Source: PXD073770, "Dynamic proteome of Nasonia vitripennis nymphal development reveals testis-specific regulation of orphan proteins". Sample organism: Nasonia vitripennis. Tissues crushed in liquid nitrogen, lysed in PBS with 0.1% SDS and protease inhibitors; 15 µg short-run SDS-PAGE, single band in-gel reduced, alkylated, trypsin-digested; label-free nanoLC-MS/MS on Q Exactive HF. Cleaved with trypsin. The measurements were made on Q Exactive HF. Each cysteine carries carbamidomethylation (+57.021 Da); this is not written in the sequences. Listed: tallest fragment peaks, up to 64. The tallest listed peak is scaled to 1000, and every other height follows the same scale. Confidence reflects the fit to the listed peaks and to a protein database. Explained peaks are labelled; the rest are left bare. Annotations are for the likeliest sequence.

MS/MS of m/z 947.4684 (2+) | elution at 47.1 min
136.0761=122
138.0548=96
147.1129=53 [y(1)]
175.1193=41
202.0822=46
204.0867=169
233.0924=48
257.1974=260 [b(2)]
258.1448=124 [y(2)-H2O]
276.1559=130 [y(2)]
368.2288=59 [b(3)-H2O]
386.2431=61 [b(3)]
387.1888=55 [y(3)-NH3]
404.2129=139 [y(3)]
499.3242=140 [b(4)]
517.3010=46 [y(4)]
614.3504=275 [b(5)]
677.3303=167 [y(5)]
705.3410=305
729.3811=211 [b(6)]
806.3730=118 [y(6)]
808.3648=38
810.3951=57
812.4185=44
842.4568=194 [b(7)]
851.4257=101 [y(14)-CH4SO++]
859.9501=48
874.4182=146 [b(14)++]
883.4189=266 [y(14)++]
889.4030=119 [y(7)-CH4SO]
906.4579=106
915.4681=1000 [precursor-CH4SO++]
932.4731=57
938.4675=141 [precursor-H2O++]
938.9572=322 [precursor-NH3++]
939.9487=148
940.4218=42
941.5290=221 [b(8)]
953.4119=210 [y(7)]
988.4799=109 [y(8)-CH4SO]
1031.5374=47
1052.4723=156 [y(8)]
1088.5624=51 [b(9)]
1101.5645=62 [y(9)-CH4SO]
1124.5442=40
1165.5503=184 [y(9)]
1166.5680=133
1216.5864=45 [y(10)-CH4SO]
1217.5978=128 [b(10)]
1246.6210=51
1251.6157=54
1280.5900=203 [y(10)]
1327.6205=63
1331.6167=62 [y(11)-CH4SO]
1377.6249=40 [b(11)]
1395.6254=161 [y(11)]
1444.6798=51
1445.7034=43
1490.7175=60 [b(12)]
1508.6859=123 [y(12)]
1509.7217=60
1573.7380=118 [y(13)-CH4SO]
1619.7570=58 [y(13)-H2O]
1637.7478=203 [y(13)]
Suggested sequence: KKEIDDLVM[Oxidation]ECLQEK, 0.99
Modifications: oxidation on M9 | Theoretical neutral mass: 1892.9224 Da | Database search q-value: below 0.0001 | Protein: Upstream activation factor subunit spp27 (A0A7M7GD48) | Observed mass: 1892.922 Da | Residues the ladder does not order: none
Probably mixed in: NSAADDAGYVNIPTGSESK (2+, m/z 948.44): 202.0822 [b(2)] | 705.3410 [y(7)] | 932.4731 [y(9)] | 1031.5374 [y(10)] | 1251.6157 [y(12)]